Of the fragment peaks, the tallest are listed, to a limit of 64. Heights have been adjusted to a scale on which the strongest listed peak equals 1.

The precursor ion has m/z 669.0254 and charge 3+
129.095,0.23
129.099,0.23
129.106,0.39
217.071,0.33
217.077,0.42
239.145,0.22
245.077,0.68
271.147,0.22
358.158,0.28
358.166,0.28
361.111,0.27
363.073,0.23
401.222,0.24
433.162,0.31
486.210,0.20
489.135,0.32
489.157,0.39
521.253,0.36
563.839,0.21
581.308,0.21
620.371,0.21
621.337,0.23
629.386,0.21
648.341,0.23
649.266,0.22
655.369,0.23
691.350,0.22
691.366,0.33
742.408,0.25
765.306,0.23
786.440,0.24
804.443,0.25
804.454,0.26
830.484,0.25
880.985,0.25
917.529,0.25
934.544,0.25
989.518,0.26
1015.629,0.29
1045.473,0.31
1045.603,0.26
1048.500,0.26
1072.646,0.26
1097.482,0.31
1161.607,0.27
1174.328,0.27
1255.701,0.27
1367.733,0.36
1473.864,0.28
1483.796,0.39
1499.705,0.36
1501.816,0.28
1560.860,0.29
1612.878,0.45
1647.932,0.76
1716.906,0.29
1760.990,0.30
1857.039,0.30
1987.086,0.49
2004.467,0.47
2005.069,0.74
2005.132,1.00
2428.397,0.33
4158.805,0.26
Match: DELSFKRGDILKVLNEE (confidence 0.90)
Modified residues: none
Elemental formula: C88H145N23O30
Precursor error: +0.8 ppm
Intensity explained: 28%
Protein's organism: Homo sapiens
Order not shown by the fragments: D1-E2, F5-D9, L11-V13, L14-E17
Labelled peaks: 1647.932 [y14], 2005.069 [precursor], 245.077 [b2], 217.077 [a2], 1483.796 [b13-H2O], 1760.990 [y15], 1560.860 [y13], 1501.816 [b13], 358.158 [b3], 1161.607 [b10], 1048.500 [b9], 742.408 [b13-H2O 2+], 880.985 [y15 2+], 581.308 [b10 2+], 486.210 [y4-H2O]

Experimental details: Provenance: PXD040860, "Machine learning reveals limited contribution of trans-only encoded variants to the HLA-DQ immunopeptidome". The sample derives from Homo sapiens. The sample: run type: fraction series; strain: IHW09043; material: HLA-homozygous B lymphoblastoid cells; medium: RPMI with 15% fetal bovine serum and sodium pyruvate; extract: HLA-DQ-bound peptides (SPVL3 antibody affinity eluate); fraction: RP-HPLC fraction 23. No protease was added before measurement. These spectra were measured on TripleTOF 5600.